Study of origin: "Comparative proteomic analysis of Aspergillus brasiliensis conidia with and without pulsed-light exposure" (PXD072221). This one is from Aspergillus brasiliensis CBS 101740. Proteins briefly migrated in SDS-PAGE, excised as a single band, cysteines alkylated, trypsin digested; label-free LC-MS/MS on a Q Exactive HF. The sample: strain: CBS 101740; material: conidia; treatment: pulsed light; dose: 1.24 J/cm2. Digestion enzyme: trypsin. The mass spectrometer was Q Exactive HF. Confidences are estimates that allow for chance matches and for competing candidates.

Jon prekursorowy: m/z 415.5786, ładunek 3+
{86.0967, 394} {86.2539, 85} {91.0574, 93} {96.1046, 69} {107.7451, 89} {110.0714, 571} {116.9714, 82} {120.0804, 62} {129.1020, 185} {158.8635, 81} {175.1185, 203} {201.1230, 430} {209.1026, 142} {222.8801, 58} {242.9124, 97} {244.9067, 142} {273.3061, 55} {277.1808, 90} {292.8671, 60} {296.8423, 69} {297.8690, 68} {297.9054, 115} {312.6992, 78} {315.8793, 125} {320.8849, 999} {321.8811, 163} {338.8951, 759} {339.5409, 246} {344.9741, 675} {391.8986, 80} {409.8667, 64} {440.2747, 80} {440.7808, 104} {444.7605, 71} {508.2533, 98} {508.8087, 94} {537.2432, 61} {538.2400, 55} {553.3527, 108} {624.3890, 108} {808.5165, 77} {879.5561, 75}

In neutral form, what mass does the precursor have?
1243.714 Da, the result of (m/z minus 1.00728) times 3.

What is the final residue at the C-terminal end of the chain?
K, that is, lysine.

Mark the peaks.
553.35 [y4], 277.18 [y4(2+)], 624.39 [y5 +A], 312.70 [y5(2+)], 808.52 [y7 +AL], 879.56 [y8 +A], 440.27 [y8(2+)], 508.81 [y9(2+) +H], 339.54 [y9(3+)], 508.25 [b5], 129.10 [y1-H2O], 201.12 [a2], 86.10 [imm L/I], 110.07 [imm H]

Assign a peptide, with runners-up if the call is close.
DIHAALAHIRK - confident